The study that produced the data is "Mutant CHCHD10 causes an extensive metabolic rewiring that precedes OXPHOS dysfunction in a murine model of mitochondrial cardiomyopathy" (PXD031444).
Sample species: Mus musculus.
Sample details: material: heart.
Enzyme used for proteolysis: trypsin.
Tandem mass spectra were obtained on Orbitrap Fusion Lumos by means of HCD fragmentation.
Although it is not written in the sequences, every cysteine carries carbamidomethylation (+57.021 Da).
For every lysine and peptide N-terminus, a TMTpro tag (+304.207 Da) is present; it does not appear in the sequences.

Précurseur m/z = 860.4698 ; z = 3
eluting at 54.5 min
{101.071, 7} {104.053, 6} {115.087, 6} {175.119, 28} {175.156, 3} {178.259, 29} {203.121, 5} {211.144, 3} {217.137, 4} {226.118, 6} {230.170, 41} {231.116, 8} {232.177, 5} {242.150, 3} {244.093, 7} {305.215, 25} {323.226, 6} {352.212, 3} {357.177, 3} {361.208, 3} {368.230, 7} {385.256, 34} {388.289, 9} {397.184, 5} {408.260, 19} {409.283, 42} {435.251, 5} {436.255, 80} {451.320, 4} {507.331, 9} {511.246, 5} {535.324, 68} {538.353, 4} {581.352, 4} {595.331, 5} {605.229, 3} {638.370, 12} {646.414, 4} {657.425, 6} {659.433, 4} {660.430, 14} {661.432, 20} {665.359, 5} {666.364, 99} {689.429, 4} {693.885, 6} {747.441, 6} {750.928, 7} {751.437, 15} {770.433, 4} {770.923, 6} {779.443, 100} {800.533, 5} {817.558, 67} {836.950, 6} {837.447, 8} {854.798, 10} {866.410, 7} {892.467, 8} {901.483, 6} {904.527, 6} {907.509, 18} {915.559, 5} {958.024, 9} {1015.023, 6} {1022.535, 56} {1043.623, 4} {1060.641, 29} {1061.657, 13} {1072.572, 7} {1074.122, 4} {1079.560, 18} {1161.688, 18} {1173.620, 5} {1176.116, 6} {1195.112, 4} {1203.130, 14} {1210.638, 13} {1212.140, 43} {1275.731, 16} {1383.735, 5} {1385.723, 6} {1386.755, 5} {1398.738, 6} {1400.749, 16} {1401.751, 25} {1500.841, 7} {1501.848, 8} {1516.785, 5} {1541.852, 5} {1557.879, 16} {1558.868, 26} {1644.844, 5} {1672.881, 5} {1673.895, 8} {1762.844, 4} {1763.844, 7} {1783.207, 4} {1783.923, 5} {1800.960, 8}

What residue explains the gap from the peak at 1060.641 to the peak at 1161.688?
The observed gap, 101.047, agrees with the residue mass of threonine (T), 101.048.

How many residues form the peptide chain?
A total of 18 residues.

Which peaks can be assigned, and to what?
| m/z | ion |
|---|---|
| 175.119 | y1 |
| 385.256 | y3 |
| 817.558 | y4 |
| 409.283 | y4(2+) |
| 1060.641 | y7 |
| 1161.688 | y8 |
| 581.352 | y8(2+) |
| 1275.731 | y9 |
| 638.370 | y9(2+) |
| 1500.841 | y11 |
| 750.928 | y11(2+) |
| 1557.879 | y12 |
| 1672.881 | y13 |
| 836.950 | y13(2+) |
| 1800.960 | y14 |
| 1072.572 | y17(2+) |
| 436.255 | b1 |
| 535.324 | b2 |
| 666.364 | b3 |
| 779.443 | b4 |
| 907.509 | b5 |
| 1022.535 | b6 |
| 1079.560 | b7 |
| 1762.844 | b14 |
| 1203.130 | b17(2+) |
| 368.230 | y3-NH3 |
| 800.533 | y4-NH3 |
| 915.559 | y5-NH3 |
| 1043.623 | y7-NH3 |
| 1386.755 | y10-NH3 |
| 693.885 | y10-NH3(2+) |
| 770.433 | y12-H2O(2+) |
| 770.923 | y12-NH3(2+) |
| 1783.923 | y14-NH3 |
| 892.467 | y14-NH3(2+) |
| 408.260 | a1 |
| 507.331 | a2 |
| 854.798 | precursor-NH3(3+) |
| 203.121 | internal VM-CO |
| 211.144 | internal PL |
| 226.118 | internal PQ |
| 231.116 | internal VM |
| 242.150 | internal IQ |
| 244.093 | internal QD |
| 357.177 | internal IQD |
| 397.184 | internal GPQN |
| 101.071 | immonium Q |
| 104.053 | immonium M |
| 305.215 | intact tag |
| 837.447 | y13(2+) iso1 |
| 1501.848 | y11 iso1 |
| 1673.895 | y13 iso1 |
| 1763.844 | b14 iso1 |

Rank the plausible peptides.
MVMIQDGPQNTGADKPLR
Confidence in the match: confident
Also possible: none close

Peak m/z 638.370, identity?
m/z 638.370 represents y9(2+), namely the last 9 residues (NTGADKPLR), charge 2+.